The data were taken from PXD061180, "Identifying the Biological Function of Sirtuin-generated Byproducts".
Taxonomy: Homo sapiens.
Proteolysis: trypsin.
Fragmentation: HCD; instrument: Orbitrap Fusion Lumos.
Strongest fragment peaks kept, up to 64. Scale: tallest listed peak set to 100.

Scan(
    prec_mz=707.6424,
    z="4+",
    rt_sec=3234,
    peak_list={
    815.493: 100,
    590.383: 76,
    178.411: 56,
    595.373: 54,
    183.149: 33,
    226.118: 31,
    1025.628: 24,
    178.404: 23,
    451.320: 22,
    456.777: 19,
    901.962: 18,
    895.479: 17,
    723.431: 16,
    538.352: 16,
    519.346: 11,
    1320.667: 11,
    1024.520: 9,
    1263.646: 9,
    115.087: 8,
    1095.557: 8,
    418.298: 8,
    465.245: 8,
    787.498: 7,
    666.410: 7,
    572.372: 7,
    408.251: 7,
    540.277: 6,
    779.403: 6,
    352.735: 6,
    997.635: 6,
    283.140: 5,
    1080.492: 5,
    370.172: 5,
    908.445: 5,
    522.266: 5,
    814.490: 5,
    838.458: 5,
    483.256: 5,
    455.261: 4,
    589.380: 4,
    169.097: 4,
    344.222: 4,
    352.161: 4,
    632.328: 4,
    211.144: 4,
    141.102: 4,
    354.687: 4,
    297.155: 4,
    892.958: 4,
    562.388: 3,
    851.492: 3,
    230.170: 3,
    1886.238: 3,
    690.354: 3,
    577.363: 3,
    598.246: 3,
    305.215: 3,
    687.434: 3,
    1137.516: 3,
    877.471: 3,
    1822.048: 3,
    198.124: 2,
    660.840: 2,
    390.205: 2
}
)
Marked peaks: {"y(1) +K[TMTpro]": 451.320, "y(2) +S": 538.352, "y(3) +G": 595.373, "y(4) +A": 666.410, "y(5) +G": 723.431, "y(6) +D": 838.458, "y(7) +G": 895.479, "y(8) +E": 1024.520, "y(9) +A": 1095.557, "y(11) +PA": 1263.646, "y(11)^2": 632.328, "y(12) +G": 1320.667, "y(12)^2": 660.840, "y(18)^2": 901.962, "b(1) +[TMTpro]-L": 418.298, "b(2) +T": 519.346, "b(3) +A": 590.383, "b(4) +P": 687.434, "b(5) +Q": 815.493, "b(7) +PI": 1025.628, "y(3)-H2O": 577.363, "y(7)-H2O": 877.471, "y(18)-H2O^2": 892.958, "b(3)-H2O": 572.372, "a(3)": 562.388, "a(5)": 787.498, "a(7)": 997.635, "int. AP-CO": 141.102, "int. AP": 169.097, "int. PI-CO": 183.149, "int. PQ-CO": 198.124, "int. PI": 211.144, "int. PQ": 226.118, "int. PAGG": 283.140, "int. APQ": 297.155, "int. PAGGS": 370.172, "int. PAGGSL": 483.256, "tag ion": 305.215}
Proposed sequence: [TMTpro]-LTAPQPIPAGGSLGPAAEGDGAGSK[TMTpro] 0.99
Chemical formula: C111[13C]14H205N29[15N]4O40
Error: +1.1 ppm
Matched intensity: 73%
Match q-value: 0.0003
From protein: snRNA-activating protein complex subunit 2 (SNAPC2, Q13487)
Location: 263-287
Stretches of unproven order: P6-I7, P8-L13, P15-A16